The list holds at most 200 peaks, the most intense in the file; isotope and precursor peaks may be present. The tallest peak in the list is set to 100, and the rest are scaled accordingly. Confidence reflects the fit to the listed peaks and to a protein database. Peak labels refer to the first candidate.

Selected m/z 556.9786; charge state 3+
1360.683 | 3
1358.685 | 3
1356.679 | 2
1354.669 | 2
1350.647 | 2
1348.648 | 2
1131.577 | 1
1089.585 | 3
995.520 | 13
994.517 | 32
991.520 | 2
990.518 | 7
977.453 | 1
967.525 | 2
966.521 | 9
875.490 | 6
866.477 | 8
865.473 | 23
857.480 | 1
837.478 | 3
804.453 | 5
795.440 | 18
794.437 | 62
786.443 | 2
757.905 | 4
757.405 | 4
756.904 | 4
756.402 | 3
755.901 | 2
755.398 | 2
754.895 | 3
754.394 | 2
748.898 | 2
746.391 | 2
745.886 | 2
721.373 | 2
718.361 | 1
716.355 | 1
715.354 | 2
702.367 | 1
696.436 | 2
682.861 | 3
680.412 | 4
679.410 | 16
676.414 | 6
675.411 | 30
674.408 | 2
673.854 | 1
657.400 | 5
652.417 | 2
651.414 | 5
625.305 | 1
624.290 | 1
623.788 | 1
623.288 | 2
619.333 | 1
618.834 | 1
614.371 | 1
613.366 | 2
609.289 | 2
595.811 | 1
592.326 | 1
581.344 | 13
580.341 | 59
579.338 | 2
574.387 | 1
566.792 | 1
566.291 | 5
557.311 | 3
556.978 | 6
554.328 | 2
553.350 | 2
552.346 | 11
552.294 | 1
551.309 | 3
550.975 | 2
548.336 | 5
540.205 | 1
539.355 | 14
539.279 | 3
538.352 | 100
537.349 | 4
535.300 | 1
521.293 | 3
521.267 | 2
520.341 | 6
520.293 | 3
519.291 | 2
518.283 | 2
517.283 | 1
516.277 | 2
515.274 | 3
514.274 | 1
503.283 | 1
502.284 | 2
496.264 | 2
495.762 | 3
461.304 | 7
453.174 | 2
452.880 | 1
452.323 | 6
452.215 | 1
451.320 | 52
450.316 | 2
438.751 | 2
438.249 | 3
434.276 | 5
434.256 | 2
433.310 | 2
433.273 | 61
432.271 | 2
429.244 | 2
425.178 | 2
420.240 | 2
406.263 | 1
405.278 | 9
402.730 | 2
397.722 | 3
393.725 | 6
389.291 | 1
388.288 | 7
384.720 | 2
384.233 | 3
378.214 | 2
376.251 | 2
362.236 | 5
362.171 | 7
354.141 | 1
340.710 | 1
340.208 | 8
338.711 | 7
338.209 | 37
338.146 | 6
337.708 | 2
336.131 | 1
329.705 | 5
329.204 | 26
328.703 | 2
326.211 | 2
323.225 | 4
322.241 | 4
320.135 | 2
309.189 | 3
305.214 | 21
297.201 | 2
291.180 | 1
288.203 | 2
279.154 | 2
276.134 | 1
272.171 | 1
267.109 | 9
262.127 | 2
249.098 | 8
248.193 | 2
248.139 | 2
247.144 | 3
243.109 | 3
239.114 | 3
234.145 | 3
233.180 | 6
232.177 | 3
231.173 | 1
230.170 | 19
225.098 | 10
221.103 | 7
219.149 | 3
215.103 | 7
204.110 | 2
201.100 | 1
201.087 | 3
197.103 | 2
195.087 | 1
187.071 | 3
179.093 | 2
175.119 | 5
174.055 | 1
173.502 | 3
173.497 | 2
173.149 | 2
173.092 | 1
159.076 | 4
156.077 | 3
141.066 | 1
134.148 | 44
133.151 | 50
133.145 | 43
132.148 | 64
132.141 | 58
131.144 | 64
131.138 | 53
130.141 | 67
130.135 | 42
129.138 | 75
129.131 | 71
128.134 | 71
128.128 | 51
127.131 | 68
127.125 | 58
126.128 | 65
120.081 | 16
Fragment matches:
  538.352 y2
  129.138 tag reporter
  128.134 tag reporter
  129.131 tag reporter
  127.131 tag reporter
  130.141 tag reporter
  126.128 tag reporter
  132.148 tag reporter
  131.144 tag reporter
  794.437 b4
  433.273 b1
  580.341 b2
  127.125 tag reporter
  132.141 tag reporter
  131.138 tag reporter
  451.320 y1
  128.128 tag reporter
  133.151 tag reporter
  134.148 tag reporter
  133.145 tag reporter
  130.135 tag reporter
  338.209 y3^2
  994.517 b6
  675.411 y3
  329.204 y3-18^2
  865.473 b5
  305.214 whole tag
  795.440 b4 iso1
  679.410 b3
  120.081 imm(F)
  539.355 y2 iso1
  995.520 b6 iso1
  581.344 b2 iso1
  552.346 a2
  225.098 internal-HS
  966.521 a6
  267.109 internal-EH
  405.278 a1
  866.477 b5 iso1
  249.098 internal-EH-18
  215.103 internal-VD
  362.171 internal-FVD
  990.518 y6
  338.711 y3^2 iso1
  452.323 y1 iso1
  393.725 y4-18^2
  520.341 y2-18
  556.978 parent^3
  676.414 y3 iso1
  875.490 y5
  338.146 internal-AEH
  329.705 y3-18^2 iso1
  566.291 b7^2
  434.276 b1 iso1
  804.453 y4
  657.400 y3-18
  651.414 a3
  159.076 internal-DA-28
  680.412 b3 iso1
  219.149 internal-FV-28
  438.249 y5^2
  557.311 parent^3 iso1
  187.071 internal-DA
  551.309 parent-18^3 iso1
  495.762 y6^2
  837.478 a5
  247.144 internal-FV
  201.087 internal-AE
  1089.585 y7
  239.114 internal-EH-28
  550.975 parent-18^3
  429.244 y5-18^2
  320.135 internal-AEH-18
  433.310 y1-18
  438.751 y5^2 iso1
  197.103 internal-HS-28
  786.443 y4-18
  425.178 internal-AEHS
  496.264 y6^2 iso1
  991.520 y6 iso1
  553.350 a2 iso1
  967.525 a6 iso1
  402.730 y4^2
  453.174 internal-DAEH
  652.417 a3 iso1
  173.092 internal-AE-28
  336.131 internal-EHS-18
  1131.577 b7
  619.333 y8^2 iso1
  566.792 b7^2 iso1
  618.834 y8^2
  857.480 y5-18
  354.141 internal-EHS
Proposed peptide: [TMTpro]-QFVDAEHSK[TMTpro] [0.99]
Explained intensity: 87% | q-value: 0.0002 | Species: Rattus norvegicus | Order taken from the database: none

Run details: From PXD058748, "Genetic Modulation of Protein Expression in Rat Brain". Sampled organism(s): Rattus norvegicus. The sample: material: whole brain. Enzyme used for proteolysis: trypsin. The mass spectrometer used was Orbitrap Fusion, with HCD as the fragmentation method.